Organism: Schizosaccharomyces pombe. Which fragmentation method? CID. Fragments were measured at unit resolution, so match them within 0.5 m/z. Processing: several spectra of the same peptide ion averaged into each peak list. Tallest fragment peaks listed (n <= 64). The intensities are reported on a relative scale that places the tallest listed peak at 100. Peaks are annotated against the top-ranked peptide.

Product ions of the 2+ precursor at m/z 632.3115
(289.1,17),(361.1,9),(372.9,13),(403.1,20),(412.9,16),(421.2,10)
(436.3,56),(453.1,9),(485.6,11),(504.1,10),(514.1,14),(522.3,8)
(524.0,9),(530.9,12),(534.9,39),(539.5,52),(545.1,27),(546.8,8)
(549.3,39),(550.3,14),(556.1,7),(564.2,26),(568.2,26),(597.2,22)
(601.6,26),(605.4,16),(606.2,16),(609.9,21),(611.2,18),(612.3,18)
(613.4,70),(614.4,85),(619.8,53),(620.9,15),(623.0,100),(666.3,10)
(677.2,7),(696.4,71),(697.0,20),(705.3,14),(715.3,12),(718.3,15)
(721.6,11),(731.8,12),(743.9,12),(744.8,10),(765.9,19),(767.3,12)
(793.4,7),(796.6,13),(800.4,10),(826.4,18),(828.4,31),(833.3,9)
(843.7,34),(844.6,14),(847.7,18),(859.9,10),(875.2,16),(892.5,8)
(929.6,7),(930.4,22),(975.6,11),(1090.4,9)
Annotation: 289.1: y2 | 436.3: y3 | 549.3: y4 | 696.4: y5 | 930.4: y7 | 539.5: y8^2+ | 421.2: b4 | 568.2: b5 | 715.3: b6 | 828.4: b7 | 975.6: b8 | 826.4: y6-NH3 | 403.1: b4-H2O | 800.4: a7 | 623.0: parent-H2O^2+ | 550.3: y4 isotope
Putative peptide: DAFSFFIFNR
Confidence: 99%
PTMs: none
Molecular formula: C62H82N14O15
Share of listed intensity explained: 37%
Bonds covered: 7 of 9
Source protein: Uncharacterized protein C162.02c (SPCC162.02c, O74419)
Protein's organism: Schizosaccharomyces pombe
Order not shown by the fragments: D1-A2, N9-R10